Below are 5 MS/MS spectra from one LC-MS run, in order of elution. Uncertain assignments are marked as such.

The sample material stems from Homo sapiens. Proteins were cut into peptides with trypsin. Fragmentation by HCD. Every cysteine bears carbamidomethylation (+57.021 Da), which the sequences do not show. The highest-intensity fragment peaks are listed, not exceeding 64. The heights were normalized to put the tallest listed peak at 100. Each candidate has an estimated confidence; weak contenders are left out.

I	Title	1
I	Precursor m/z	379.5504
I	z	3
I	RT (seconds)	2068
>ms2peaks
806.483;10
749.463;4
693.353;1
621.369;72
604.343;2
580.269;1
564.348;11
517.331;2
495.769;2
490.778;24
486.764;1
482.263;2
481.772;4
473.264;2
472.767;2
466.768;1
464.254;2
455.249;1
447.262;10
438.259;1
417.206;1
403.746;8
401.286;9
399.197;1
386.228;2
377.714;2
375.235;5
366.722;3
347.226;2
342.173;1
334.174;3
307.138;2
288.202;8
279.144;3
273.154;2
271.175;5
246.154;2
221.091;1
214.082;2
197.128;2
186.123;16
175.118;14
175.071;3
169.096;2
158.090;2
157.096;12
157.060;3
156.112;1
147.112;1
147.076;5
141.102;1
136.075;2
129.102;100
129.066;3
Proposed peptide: GVSSGKGYILR
Estimated probability: 99%
Ion assignments: a(2) 129.102, y(5) 621.369, y(9)(2+) 490.778, int GK 186.123, y(1) 175.118, b(2) 157.096, y(4) 564.348, y(8)(2+) 447.262, y(7) 806.483, y(3) 401.286, y(7)(2+) 403.746, y(2) 288.202, y(6)(2+) 375.235, int SS-28 147.076, y(2)-17 271.175, y(6) 749.463, int GYI 334.174, int SS 175.071, y(6)-17(2+) 366.722, int SS-18 157.060, y(1)-17 158.090, y(9)-17(2+) 482.263, y(5)-17 604.343, int SGK 273.154, b(10)-18(2+) 472.767, imm Y 136.075, y(8)-18(2+) 438.259, int GY 221.091

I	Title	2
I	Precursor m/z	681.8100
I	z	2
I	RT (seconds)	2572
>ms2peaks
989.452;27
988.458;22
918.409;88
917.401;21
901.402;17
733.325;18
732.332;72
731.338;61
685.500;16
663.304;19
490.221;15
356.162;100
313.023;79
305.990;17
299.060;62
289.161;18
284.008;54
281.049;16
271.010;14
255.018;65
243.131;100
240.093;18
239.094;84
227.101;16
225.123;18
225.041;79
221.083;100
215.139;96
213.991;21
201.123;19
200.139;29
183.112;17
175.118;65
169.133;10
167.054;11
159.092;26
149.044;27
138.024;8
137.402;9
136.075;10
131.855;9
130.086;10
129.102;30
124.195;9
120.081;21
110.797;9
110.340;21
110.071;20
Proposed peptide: ELMAWNQAEN[Deamidated]R
Estimated probability: 60%
Competing matches: ELMAWN[Deamidated]QAENR (prob. 15%); ELMAWNQ[Deamidated]AENR (prob. 15%)
Localization is not certain.
Ion assignments under the best match: b(3)-18 356.162, b(2) 243.131, a(2) 215.139, y(7) 918.409, y(6) 732.332, y(1) 175.118, y(8) 989.452, imm W 159.092, b(2)-18 225.123, y(4) 490.221

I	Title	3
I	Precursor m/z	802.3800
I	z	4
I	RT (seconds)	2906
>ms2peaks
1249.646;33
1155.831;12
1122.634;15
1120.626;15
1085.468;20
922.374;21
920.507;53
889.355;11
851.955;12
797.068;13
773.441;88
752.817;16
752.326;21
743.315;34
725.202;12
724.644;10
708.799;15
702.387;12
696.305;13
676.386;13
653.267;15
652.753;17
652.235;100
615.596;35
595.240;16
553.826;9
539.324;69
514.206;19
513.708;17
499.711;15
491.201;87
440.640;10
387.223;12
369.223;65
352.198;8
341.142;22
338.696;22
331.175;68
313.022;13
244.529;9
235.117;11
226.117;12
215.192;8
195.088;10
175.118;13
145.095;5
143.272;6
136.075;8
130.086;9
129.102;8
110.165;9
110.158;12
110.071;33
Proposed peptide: HGDQHEGQHYNISPQDLETVFPHGLPPR at M+1
Estimated probability: 80%
Competing matches: HGDQHEGQHYN[Deamidated]ISPQDLETVFPHGLPPR (prob. 10%)
Ion assignments under the best match: y(7) 773.441, y(5) 539.324, y(3) 369.223, y(8) 920.507, b(13)-18(2+) 743.315, imm H 110.071, y(11) 1249.646, y(6)(2+) 338.696, int PQD 341.142, b(13)(2+) 752.326, b(16)(2+) 922.374, b(19)-17(2+) 1085.468, b(9)(2+) isotope 514.206, b(9)(2+) 513.708, b(10)(2+) 595.240, y(10) 1120.626, b(12)(2+) 708.799, y(1) 175.118, y(6) 676.386, int PQ 226.117, y(7)(2+) 387.223, y(15)(2+) 851.955, int PH 235.117, b(8) 889.355, b(2) 195.088, y(3)-17 352.198, imm Y 136.075

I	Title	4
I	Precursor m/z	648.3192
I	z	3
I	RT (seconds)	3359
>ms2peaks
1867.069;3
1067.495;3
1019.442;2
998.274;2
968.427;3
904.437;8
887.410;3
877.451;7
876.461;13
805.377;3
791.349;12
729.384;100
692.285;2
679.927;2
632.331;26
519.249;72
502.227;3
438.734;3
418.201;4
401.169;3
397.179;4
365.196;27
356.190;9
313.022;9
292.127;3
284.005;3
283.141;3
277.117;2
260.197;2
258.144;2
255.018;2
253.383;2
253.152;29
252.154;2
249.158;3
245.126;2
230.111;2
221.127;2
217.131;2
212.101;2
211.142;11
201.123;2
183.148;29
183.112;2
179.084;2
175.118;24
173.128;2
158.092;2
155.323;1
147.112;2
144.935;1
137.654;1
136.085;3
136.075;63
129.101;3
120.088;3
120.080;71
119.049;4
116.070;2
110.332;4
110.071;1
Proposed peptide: VN[Deamidated]GIDYQLYFPITQDR
Estimated probability: 95%
Ion assignments: y(6) 729.384, y(4) 519.249, imm F 120.080, imm Y 136.075, int PI-28 183.148, y(6)(2+) 365.196, y(5) 632.331, y(1) 175.118, y(7) 876.461, b(7) 791.349, int PI 211.142, y(6)-18(2+) 356.190, b(8) 904.437, y(3) 418.201, b(8)-17 887.410, b(9) 1067.495, y(4)-17 502.227, int YQ 292.127, y(7)(2+) 438.734, int FP-28 217.131, int TQ 230.111, y(1)-17 158.092, int TQ-18 212.101, int FP 245.126

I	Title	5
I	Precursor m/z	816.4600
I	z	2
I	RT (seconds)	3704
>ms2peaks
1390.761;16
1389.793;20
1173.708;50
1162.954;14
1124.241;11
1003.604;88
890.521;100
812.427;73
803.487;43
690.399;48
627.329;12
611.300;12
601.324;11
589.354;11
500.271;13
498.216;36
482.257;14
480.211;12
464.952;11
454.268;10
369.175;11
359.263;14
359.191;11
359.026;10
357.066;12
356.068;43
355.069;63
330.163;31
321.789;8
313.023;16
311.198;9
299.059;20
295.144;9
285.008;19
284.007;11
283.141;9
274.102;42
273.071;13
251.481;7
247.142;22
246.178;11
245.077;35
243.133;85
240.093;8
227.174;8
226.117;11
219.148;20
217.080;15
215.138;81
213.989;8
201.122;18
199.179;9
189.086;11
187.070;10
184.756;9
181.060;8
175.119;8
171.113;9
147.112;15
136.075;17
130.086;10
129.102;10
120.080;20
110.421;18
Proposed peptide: IESEGLLSLTTQ[Deamidated]LVK
Estimated probability: 90%
Ion assignments: y(8) 890.521, y(9) 1003.604, b(2) 243.133, a(2) 215.138, y(11) 1173.708, y(6) 690.399, y(7) 803.487, int SEG 274.102, b(5)-18 498.216, b(3) 330.163, y(13) 1389.793, int LS 201.122, y(1) 147.112, int ES 217.080, y(3) 359.263, b(6)-18 611.300, y(5) 589.354, int ES-28 189.086, y(2) 246.178, y(1)-17 130.086, y(1)-18 129.102, int EG 187.070, int GL 171.113, int LL-28 199.179, int LL 227.174